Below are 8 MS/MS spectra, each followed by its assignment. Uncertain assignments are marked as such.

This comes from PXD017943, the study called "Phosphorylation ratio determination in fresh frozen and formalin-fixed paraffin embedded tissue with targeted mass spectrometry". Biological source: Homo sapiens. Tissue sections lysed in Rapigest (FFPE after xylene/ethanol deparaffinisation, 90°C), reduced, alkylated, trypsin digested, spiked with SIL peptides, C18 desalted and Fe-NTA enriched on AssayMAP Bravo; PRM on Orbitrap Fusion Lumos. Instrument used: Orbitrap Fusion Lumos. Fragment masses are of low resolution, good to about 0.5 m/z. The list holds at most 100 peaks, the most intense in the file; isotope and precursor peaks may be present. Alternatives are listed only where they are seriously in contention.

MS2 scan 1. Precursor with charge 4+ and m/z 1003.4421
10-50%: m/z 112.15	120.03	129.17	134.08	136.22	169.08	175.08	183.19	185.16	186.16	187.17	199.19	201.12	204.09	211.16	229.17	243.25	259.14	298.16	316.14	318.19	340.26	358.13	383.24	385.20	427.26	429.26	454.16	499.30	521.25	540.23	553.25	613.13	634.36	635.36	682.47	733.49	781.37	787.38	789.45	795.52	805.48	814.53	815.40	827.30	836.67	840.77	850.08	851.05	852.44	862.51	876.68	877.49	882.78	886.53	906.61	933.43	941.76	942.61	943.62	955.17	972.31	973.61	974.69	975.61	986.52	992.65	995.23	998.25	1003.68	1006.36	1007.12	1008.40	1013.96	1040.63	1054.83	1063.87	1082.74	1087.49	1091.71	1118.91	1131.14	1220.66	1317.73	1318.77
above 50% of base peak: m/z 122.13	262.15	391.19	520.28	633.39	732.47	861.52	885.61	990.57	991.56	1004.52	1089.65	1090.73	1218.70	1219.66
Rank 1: EGEELGEGERPEEDAAALELSS[Phospho]DEAVEVEEVIEESR
Posterior probability: 55%
Also possible: EGEELGEGERPEEDAAALELS[Phospho]SDEAVEVEEVIEESR (confidence 45%)
Protein match: Caveolae-associated protein 1 (CAVIN1, Q6NZI2); Precursor neutral mass: 4009.739 Da
Peaks accounted for, assuming the first: 175.08 (y1) | 262.15 (y2) | 391.19 (y3) | 520.28 (y4) | 633.39 (y5) | 732.47 (y6) | 861.52 (y7) | 990.57 (y8) | 1089.65 (y9) | 1218.70 (y10) | 1317.73 (y11) | 187.17 (b2) | 316.14 (b3) | 814.53 (b15++) | 850.08 (b16++) | 885.61 (b17++) | 169.08 (b2-H2O) | 298.16 (b3-H2O) | 427.26 (b4-H2O) | 521.25 (y4 M+1) | 634.36 (y5 M+1) | 733.49 (y6 M+1) | 862.51 (y7 M+1) | 991.56 (y8 M+1) | 1318.77 (y11 M+1)

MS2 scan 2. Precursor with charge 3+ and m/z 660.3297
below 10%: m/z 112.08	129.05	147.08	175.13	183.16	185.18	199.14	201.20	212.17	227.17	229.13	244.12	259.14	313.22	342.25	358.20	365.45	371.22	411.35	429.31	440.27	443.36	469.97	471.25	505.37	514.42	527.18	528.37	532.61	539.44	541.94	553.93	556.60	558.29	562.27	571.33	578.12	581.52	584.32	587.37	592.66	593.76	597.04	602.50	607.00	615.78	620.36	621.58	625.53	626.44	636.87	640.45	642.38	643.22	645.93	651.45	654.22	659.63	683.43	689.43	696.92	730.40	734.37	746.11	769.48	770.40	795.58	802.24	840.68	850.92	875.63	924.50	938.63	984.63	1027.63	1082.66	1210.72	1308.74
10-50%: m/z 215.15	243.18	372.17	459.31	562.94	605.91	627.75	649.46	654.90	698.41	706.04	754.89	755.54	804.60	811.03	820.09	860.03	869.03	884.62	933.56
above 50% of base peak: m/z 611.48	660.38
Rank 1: IEEVLSPEGSPSKS[Phospho]PSKK
Posterior probability: 95%
Modifications: phosphorylation on S14; Chemical formula: C82H140N21O33P; Calculated mass: 1977.9660 Da; Error: +0.6 ppm; Bond coverage: 10 of 17; Protein match: Gamma-adducin (ADD3, Q9UEY8); Precursor neutral mass: 1977.967 Da; Order not shown by the fragments: P7-E8, G9-S10, P11-S14, P15-K17
Peaks accounted for: 147.08 (y1) | 459.31 (y4) | 938.63 (y8) | 1082.66 (y10) | 541.94 (y10++) | 1308.74 (y12) | 654.90 (y12++) | 698.41 (y13++) | 754.89 (y14++) | 804.60 (y15++) | 869.03 (y16++) | 933.56 (y17++) | 243.18 (b2) | 372.17 (b3) | 471.25 (b4) | 584.32 (b5) | 129.05 (y1-H2O) | 528.37 (y5-H3PO4) | 984.63 (y10-H3PO4) | 1210.72 (y12-H3PO4) | 645.93 (y12-H2O++) | 649.46 (y13-H3PO4++) | 689.43 (y13-H2O++) | 706.04 (y14-H3PO4++) | 746.11 (y14-H2O++) | 820.09 (y16-H3PO4++) | 884.62 (y17-H3PO4++) | 924.50 (y17-H2O++) | 215.15 (a2) | 605.91 (y12-H3PO4++ or b17-H2O+++) | 627.75 (precursor-H3PO4+++)

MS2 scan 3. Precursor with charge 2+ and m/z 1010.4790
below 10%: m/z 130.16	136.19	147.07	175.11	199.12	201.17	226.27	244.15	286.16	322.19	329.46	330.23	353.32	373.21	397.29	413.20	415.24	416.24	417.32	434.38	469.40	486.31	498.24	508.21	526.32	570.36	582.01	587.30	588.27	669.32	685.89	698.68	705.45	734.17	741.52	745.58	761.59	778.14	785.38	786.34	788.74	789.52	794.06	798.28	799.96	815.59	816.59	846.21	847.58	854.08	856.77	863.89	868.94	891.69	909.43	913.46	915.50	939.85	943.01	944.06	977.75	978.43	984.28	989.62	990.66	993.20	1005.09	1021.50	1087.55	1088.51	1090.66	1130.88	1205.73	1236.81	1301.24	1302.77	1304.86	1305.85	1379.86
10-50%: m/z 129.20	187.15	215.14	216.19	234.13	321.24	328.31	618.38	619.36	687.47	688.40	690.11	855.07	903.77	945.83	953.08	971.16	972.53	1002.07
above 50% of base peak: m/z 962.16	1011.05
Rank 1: TLLSESSSQSSKS[Phospho]PSLSSK
Posterior probability: 90%
Also possible: TLLSESSSQSS[Phospho]KSPSLSSK (confidence 5%)
Modifications: phosphorylation on S13; Chemical formula: C79H139N22O37P; Calculated mass: 2018.9409 Da; Error: +1.3 ppm; Bond coverage: 11 of 18; Protein match: Ubiquitin carboxyl-terminal hydrolase 24 (USP24, Q9UPU5); Precursor neutral mass: 2018.943 Da; Order not shown by the fragments: T1-L2, E5-Q9, P14-S15
Peaks accounted for, assuming the first: 147.07 (y1) | 234.13 (y2) | 321.24 (y3) | 434.38 (y4) | 618.38 (y6) | 785.38 (y7) | 913.46 (y8) | 1087.55 (y10) | 903.77 (y17++) | 215.14 (b2) | 328.31 (b3) | 415.24 (b4) | 129.20 (y1-H2O) | 417.32 (y4-NH3) | 687.47 (y7-H3PO4) | 815.59 (y8-H3PO4) | 989.62 (y10-H3PO4) | 690.11 (y14-H3PO4++) | 397.29 (b4-H2O) | 526.32 (b5-H2O) | 915.50 (b9-H2O) | 187.15 (a2) | 619.36 (y6 M+1) | 688.40 (y7-H3PO4 M+1)

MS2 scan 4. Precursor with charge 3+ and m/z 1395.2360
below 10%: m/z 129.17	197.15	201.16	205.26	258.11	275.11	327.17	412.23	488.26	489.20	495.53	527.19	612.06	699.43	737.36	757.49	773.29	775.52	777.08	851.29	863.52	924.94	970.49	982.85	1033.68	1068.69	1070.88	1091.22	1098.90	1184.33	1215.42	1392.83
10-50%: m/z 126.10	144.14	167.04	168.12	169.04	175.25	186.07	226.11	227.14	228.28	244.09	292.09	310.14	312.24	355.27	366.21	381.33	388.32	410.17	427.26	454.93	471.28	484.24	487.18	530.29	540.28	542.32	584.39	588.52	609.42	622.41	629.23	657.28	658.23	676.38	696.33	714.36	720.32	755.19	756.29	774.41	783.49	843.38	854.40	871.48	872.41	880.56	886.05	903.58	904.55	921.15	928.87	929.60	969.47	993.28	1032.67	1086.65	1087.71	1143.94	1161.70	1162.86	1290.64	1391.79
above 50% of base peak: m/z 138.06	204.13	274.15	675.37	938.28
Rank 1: unassigned
Precursor neutral mass: 4182.686 Da

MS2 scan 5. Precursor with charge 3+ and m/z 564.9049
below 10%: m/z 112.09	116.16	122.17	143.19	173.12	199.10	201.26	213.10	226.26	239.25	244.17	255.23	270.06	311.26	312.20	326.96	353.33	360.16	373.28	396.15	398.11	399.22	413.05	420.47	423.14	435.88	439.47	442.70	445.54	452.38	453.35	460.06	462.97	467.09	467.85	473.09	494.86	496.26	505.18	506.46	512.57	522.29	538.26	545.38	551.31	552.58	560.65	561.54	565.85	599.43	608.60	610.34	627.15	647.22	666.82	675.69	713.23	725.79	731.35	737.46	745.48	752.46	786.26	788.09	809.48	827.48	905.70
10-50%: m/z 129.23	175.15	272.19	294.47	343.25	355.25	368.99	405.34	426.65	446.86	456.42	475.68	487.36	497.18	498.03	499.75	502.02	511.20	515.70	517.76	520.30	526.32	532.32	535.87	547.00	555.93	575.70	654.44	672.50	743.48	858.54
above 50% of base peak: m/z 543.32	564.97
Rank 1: KRSS[Phospho]S[Phospho]EDAESLAPR
Posterior probability: 45%
Also possible: KRS[Phospho]SS[Phospho]EDAESLAPR (confidence 35%); KRS[Phospho]S[Phospho]SEDAESLAPR (confidence 20%)
Protein match: La-related protein 7 (LARP7, Q4G0J3); Precursor neutral mass: 1691.693 Da
Peaks accounted for, assuming the first: 175.15 (y1) | 272.19 (y2) | 343.25 (y3) | 456.42 (y4) | 543.32 (y5) | 672.50 (y6) | 743.48 (y7) | 858.54 (y8) | 143.19 (b2++) | 475.68 (b7++) | 511.20 (b8++) | 575.70 (b9++) | 255.23 (y2-NH3) | 526.32 (y5-NH3) | 654.44 (y6-H2O) | 355.25 (b3-NH3) | 737.46 (b6-H3PO4) | 522.29 (b4-NH3 or y13+++) | 532.32 (precursor-H3PO4+++)

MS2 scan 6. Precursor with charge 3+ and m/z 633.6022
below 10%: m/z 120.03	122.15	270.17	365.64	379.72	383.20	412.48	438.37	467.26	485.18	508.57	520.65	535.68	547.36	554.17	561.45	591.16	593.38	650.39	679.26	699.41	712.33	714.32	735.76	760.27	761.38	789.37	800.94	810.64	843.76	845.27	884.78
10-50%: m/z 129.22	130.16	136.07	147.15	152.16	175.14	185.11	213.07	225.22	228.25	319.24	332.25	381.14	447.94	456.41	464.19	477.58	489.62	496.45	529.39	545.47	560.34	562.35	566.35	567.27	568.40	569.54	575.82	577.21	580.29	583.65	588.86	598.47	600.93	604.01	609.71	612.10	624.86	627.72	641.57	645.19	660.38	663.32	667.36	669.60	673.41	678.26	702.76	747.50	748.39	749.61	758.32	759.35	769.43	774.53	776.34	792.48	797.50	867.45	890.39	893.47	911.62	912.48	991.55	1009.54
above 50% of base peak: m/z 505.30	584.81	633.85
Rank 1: SHSS[Phospho]PSLNPDTS[Phospho]PITAK
Posterior probability: 65%
Also possible: SHS[Phospho]SPSLNPDTS[Phospho]PITAK (confidence 20%); S[Phospho]HSSPSLNPDTS[Phospho]PITAK (confidence 5%); SHSS[Phospho]PSLNPDT[Phospho]SPITAK (confidence 5%)
Protein match: PH and SEC7 domain-containing protein 3 (PSD3, Q9NYI0); Precursor neutral mass: 1897.785 Da
Peaks accounted for, assuming the first: 147.15 (y1) | 319.24 (y3) | 529.39 (y5) | 797.50 (y7) | 1009.54 (y9) | 505.30 (y9++) | 562.35 (y10++) | 225.22 (b2) | 663.32 (b6) | 332.25 (b6++) | 776.34 (b7) | 890.39 (b8) | 699.41 (y7-H3PO4) | 758.32 (b7-H2O) | 792.48 (b15-H3PO4++ or b8-H3PO4) | 600.93 (precursor-H3PO4+++) | 627.72 (precursor-H2O+++) | 759.35 (b7-H2O M+1)

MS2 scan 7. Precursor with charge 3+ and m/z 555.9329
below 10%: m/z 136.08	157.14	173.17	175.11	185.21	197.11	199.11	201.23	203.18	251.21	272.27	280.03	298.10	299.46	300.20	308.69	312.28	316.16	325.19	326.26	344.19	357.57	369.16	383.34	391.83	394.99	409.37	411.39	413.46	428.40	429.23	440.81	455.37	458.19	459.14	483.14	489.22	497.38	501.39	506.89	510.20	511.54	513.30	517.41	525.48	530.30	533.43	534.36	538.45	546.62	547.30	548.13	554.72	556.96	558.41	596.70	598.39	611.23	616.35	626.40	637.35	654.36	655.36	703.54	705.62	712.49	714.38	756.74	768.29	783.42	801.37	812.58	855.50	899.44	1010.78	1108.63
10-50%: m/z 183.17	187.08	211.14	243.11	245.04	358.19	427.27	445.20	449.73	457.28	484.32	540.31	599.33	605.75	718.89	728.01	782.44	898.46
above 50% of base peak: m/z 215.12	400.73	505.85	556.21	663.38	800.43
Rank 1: IEDVTPIPSDS[Phospho]TRR
Posterior probability: 70%
Also possible: IEDVTPIPSDST[Phospho]RR (confidence 25%)
Protein match: Small ribosomal subunit protein uS11 (RPS14, P62263); Precursor neutral mass: 1664.777 Da
Peaks accounted for, assuming the first: 175.11 (y1) | 599.33 (y4) | 714.38 (y5) | 898.46 (y7) | 449.73 (y7++) | 1108.63 (y9) | 605.75 (y10++) | 712.49 (y12++) | 243.11 (b2) | 358.19 (b3) | 457.28 (b4) | 558.41 (b5) | 534.36 (b10++) | 501.39 (y4-H3PO4) | 251.21 (y4-H3PO4++) | 616.35 (y5-H3PO4) | 308.69 (y5-H3PO4++) | 800.43 (y7-H3PO4) | 400.73 (y7-H3PO4++) | 505.85 (y9-H3PO4++) | 663.38 (y12-H3PO4++) | 728.01 (y13-H3PO4++) | 540.31 (b5-H2O) | 637.35 (b6-H2O) | 215.12 (a2) | 429.23 (a4) | 899.44 (y7 M+1)

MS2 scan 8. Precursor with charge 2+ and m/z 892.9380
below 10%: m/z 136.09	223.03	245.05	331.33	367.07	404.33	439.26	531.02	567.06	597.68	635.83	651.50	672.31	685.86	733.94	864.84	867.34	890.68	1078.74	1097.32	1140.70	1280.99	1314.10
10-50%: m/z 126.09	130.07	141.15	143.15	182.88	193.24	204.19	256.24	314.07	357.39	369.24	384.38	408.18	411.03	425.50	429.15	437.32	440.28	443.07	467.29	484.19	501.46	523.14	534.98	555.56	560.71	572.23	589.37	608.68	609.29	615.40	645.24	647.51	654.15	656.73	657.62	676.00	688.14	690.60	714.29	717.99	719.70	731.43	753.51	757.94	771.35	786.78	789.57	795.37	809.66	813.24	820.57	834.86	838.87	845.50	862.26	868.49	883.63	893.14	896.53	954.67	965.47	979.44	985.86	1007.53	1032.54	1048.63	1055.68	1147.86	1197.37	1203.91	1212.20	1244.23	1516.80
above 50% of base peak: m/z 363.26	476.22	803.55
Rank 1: GLGTDEES[Phospho]ILTLLTSR
Posterior probability: 85%
Also possible: GLGT[Phospho]DEESILTLLTSR (confidence 10%)
Modifications: phosphorylation on S8; Chemical formula: C72H126N19O31P; Calculated mass: 1783.8605 Da; Error: +0.5 ppm; Bond coverage: 5 of 15; Protein match: Annexin A5 (ANXA5, P08758); Precursor neutral mass: 1783.861 Da; Order not shown by the fragments: G1-I9, T14-R16
Peaks accounted for, assuming the first: 363.26 (y3) | 476.22 (y4) | 589.37 (y5) | 690.60 (y6) | 803.55 (y7) | 1516.80 (y14-H3PO4) | 771.35 (b8-H3PO4) | 143.15 (a2)